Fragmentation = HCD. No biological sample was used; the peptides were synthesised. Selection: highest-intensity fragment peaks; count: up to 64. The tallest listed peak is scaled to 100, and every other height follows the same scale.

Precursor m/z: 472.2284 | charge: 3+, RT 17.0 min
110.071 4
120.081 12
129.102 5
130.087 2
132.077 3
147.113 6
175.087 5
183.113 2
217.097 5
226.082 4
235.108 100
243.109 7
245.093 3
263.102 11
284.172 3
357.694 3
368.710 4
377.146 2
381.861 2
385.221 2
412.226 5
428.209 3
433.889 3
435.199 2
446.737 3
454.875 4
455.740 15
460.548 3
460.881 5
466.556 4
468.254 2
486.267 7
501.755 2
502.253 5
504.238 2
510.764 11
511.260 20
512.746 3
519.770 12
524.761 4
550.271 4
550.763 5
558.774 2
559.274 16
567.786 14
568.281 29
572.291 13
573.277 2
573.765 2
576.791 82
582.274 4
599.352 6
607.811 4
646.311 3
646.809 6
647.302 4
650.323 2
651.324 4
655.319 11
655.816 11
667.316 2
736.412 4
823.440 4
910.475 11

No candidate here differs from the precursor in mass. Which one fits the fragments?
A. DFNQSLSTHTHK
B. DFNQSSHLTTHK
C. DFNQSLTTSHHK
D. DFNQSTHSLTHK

B; DFNQSSHLTTHK.

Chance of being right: 0.99
Ion assignments:
  110.07 Imm-H
  120.08 Imm-F
  129.10 y1-H2O
  130.09 y1-NH3
  147.11 y1
  235.11 a2
  243.11 int(NQ)
  245.09 b2-H2O
  263.10 b2
  284.17 y2
  368.71 y6++
  377.15 b3
  385.22 y3
  412.23 y7++
  433.89 y11+++
  446.74 y8-H2O++
  455.74 y8++
  466.56 parent-NH3+++
  468.25 y4-H2O
  486.27 y4
  510.76 y9-H2O++
  511.26 y9-NH3++
  519.77 y9++
  567.79 y10-H2O++
  568.28 y10-NH3++
  576.79 y10++
  599.35 y5
  650.32 y11++
  736.41 y6
  823.44 y7
  910.48 y8